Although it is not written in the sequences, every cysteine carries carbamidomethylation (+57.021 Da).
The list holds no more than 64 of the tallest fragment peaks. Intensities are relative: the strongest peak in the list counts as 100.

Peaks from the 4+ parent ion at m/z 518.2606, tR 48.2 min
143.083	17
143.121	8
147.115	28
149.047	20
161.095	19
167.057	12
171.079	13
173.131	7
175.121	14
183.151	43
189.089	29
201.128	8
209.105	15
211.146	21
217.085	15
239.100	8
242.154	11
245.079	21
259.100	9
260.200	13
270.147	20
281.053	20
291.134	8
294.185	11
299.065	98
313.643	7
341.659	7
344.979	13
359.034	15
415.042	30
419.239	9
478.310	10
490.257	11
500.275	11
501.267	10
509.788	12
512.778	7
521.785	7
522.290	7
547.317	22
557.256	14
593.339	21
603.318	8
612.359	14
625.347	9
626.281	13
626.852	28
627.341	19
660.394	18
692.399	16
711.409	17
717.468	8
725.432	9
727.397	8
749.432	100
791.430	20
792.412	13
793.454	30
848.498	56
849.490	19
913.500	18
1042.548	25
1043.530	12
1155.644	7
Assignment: AHSFNCTPIEGMLSHQLK
Estimated confidence: 90%
PTMs: only the fixed ones; Monoisotopic mass: 2068.9823 Da; Error: +15.0 ppm; Intensity explained: 16%; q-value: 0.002; Source protein: Proliferation-associated protein 2G4 (PA2G4, Q9UQ80); Protein positions: 174-191; Organism: Homo sapiens; Neutral mass: 2069.013 Da; Specificity: one end was not made by the enzyme; Residues the ladder does not order: A1-H2, S3-N5, C6-T7, G11-M12, S14-Q16
Peak annotations: 147.12 -> y1, 626.85 -> y11 2+, 1042.55 -> y9, 913.50 -> y8, 209.11 -> b2, 612.36 -> y5, 557.26 -> b5, 260.20 -> y2, 725.43 -> y6, 522.29 -> y9 2+ iso1, 1155.64 -> y10, 512.78 -> y9-H2O 2+, 521.79 -> y9 2+

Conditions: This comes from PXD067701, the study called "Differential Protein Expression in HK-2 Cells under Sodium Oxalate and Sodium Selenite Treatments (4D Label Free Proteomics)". The origin of the sample is Homo sapiens. Sample conditions: strain: HK-2; material: cells. Digest: trypsin. Spectra were acquired by HCD fragmentation; the instrument was Q Exactive.